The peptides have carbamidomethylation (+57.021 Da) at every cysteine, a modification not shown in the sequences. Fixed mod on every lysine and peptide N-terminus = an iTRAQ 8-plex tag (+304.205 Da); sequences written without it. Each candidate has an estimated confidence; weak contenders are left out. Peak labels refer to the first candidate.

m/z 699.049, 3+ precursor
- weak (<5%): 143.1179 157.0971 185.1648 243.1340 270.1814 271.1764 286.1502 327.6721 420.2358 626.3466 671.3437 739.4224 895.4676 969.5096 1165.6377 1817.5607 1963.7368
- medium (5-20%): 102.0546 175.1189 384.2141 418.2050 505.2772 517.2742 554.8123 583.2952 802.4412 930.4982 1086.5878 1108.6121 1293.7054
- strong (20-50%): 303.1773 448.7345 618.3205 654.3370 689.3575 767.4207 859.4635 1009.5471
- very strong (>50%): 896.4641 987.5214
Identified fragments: b5 = 896.4641, y10 = 987.5214, y2 = 303.1773, b6 = 1009.5471, b3 = 654.3370, y6 = 689.3575, y8 = 859.4635, b4 = 767.4207, y5 = 618.3205, y11 = 1086.5878, y9 = 930.4982, y7 = 802.4412, b2 = 583.2952, y1 = 175.1189, imm E = 102.0546, y4 = 517.2742, b7 = 1108.6121, b10 = 1293.7054, y3 = 418.2050, internal-IE = 243.1340, b1 = 420.2358, y10-18 = 969.5096, b8 = 1165.6377, internal-LVG = 270.1814, a4 = 739.4224, y6-18 = 671.3437, a3 = 626.3466, y2-17 = 286.1502, internal-VG = 157.0971
Call: DYAIELVGAGLATVDQR
Estimated confidence: 99%
Modifications: only the fixed ones | Formula: C85[13C]7H151N24[15N]O30 | Monoisotopic mass: 2094.1264 Da | Residues whose order the peaks leave open: none

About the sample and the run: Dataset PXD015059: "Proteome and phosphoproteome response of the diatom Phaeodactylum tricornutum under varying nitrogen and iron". Sample origin: Phaeodactylum tricornutum. The sample: material: cells; fraction: fraction 2. The mass spectrometer was LTQ Orbitrap Velos.